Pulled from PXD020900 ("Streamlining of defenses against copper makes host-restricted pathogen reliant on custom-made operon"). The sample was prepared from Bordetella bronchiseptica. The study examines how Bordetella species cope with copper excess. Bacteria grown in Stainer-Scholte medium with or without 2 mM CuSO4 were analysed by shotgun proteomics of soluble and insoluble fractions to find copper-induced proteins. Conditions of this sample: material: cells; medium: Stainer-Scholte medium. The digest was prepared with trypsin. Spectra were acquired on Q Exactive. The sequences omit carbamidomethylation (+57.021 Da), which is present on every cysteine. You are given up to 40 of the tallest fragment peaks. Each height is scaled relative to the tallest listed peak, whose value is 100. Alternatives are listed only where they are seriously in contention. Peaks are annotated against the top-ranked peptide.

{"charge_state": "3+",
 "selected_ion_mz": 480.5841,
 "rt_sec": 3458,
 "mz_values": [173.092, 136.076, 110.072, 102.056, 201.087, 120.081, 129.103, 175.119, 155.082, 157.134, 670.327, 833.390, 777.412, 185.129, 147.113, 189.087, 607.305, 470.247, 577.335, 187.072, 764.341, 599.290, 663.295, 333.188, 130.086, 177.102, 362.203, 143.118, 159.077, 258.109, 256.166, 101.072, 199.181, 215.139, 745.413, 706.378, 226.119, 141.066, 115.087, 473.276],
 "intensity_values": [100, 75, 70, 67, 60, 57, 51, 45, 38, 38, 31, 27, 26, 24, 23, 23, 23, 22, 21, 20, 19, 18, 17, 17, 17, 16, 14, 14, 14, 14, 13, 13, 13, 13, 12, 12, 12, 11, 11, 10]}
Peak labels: no assignments
Interpretation: unassigned